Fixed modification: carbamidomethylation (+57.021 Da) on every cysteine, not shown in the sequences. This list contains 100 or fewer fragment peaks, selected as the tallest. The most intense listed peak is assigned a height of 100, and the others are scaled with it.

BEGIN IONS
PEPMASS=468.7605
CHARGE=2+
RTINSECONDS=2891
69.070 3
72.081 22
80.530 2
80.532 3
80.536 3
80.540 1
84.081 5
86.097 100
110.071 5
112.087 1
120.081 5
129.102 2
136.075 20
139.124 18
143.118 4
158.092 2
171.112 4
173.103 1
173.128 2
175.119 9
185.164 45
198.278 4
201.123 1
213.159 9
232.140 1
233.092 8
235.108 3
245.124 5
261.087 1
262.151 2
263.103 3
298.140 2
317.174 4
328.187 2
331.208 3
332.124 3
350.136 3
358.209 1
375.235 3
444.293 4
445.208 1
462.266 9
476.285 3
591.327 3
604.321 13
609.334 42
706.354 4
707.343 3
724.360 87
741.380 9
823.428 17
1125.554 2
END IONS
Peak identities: 86.097 = immonium L/I; 724.360 = y6; 185.164 = a2; 609.334 = y5; 72.081 = immonium V; 823.428 = y7; 462.266 = y4; 175.119 = y1; 213.159 = b2; 245.124 = y2-NH3; 120.081 = immonium F; 706.354 = y6-H2O; 332.124 = DFS-H2O internal; 591.327 = y5-H2O; 350.136 = DFS internal; 235.108 = FS internal; 263.103 = DF internal; 375.235 = y3; 173.128 = SL-CO internal; 158.092 = y1-NH3; 262.151 = y2; 328.187 = b3; 112.087 = immonium R-NH3; 358.209 = y3-NH3; 201.123 = SL internal
Possible identities: {"IVDFSLSR": "confident, 99%"}
Precursor mass error: -1.3 ppm; Matched intensity: 74%; Neutral mass: 935.506 Da; Residues the ladder does not order: none
Likely co-fragmented peptide: YNPTWHCIVGR, 3+, precursor 468.23. Ions: 232.140 = y2; 331.208 = y3; 444.293 = y4; 604.321 = y5; 741.380 = y6; 1125.554 = y9

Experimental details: The analysed material came from Schistosoma mansoni. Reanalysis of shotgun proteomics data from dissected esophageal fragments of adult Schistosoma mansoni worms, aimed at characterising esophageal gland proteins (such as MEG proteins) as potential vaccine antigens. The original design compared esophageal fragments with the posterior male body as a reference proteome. Enzyme used for proteolysis: trypsin. Instrument of acquisition: Q Exactive HF.